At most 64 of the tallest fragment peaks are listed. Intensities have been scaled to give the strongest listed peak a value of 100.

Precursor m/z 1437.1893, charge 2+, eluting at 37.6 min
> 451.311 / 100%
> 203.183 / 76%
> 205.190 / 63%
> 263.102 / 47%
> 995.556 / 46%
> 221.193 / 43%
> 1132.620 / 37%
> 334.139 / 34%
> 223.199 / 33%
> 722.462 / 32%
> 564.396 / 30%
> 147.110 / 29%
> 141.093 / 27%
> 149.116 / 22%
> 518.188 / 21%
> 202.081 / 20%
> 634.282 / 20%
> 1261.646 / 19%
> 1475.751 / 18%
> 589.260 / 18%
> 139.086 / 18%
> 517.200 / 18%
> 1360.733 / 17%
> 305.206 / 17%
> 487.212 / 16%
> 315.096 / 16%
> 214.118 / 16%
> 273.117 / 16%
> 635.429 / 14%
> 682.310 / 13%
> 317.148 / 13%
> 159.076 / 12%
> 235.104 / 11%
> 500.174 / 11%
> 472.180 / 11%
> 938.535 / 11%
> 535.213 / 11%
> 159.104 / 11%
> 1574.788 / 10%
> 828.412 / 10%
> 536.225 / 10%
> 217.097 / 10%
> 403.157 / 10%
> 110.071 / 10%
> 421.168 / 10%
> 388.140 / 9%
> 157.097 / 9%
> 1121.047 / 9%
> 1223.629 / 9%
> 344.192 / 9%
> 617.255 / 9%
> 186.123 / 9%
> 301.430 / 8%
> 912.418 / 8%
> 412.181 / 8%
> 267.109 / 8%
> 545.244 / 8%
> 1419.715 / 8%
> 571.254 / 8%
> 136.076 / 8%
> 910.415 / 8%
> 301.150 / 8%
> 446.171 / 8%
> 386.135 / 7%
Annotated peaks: 451.31 y(1) | 564.40 y(2) | 635.43 y(3) | 722.46 y(4) | 938.54 y(6) | 995.56 y(7) | 1132.62 y(8) | 1261.65 y(9) | 1360.73 y(10) | 1475.75 y(11) | 1574.79 y(12) | 263.10 b(2) | 334.14 b(3) | 421.17 b(4) | 535.21 b(5) | 634.28 b(6) | 403.16 b(4)-H2O | 517.20 b(5)-H2O | 518.19 b(5)-NH3 | 617.26 b(6)-NH3 | 235.10 a(2) | 157.10 internal VG | 159.08 internal AS | 186.12 internal NV-CO | 202.08 internal SN | 214.12 internal NV | 273.12 internal ASN | 301.15 internal SNV | 388.14 internal DASN | 110.07 imm H | 136.08 imm Y
Peptide call: FDASNVGATDTGYVDVEHGSESALK(itraq8) 99%
Theoretical neutral mass: 2872.3670 Da
Mass error: -1.0 ppm
Matched intensity: 53%
Observed mass: 2872.364 Da
Order not shown by the fragments: F1-D2, G7-Y13, S20-E21

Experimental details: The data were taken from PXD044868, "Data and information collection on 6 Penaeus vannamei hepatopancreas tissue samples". The biological source of the sample is Penaeus vannamei. Experimental condition: material: hepatopancreas; treatment: white spot syndrome virus infection; time: 12 h post infection. Proteolytic enzyme: trypsin. Spectrometer: Q Exactive HF.